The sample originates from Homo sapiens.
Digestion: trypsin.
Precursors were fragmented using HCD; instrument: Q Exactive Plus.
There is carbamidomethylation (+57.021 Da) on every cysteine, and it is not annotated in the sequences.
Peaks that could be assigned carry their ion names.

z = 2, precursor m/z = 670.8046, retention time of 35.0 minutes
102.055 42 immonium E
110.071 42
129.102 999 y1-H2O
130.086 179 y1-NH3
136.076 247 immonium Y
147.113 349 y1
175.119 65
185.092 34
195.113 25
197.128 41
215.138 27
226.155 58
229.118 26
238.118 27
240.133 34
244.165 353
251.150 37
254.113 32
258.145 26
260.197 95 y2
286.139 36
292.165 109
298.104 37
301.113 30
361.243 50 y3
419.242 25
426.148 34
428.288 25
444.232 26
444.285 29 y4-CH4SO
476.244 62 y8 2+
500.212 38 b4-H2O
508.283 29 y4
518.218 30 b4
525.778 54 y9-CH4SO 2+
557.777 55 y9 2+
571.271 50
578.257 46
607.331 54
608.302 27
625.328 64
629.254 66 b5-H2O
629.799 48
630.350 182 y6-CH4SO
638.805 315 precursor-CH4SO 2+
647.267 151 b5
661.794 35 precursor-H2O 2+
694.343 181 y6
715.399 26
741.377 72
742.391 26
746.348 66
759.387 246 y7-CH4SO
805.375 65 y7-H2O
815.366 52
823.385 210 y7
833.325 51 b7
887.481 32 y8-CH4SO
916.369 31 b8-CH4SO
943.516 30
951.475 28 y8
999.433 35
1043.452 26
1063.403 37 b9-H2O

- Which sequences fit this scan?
  1. (-17.03)-QDYKEGEM(+15.99)TLK, probability 99%

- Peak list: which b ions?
  b4, b5 and b7.

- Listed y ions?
  y1, y2, y3, y4, y6, y7, y8 and y9.

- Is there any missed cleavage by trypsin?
  Yes, 1: after K4.

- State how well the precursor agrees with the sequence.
  Error -1.4 ppm vs. calculated m/z 670.8056.